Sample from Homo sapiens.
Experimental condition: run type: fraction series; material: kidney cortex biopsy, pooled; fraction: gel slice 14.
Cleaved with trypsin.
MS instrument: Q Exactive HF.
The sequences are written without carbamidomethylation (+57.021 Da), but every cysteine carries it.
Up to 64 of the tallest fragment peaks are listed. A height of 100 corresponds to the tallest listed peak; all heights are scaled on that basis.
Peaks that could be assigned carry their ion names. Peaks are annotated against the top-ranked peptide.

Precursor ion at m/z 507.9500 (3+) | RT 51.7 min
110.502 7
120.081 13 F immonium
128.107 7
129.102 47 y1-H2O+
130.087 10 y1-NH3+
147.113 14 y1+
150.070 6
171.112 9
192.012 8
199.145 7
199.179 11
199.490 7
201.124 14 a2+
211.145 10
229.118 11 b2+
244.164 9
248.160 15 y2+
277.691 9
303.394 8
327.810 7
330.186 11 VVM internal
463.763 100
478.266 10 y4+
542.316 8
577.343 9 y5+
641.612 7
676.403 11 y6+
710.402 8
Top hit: IDEKNFVVVMVTK
Estimated confidence: almost certain
Other contenders: n/a
Modified residues: none
Intensity explained: 42%
Bond coverage: 6 of 12
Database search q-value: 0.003
Precursor neutral mass: 1520.828 Da
Stretches of unproven order: I1-D2, E3-V7, M10-V11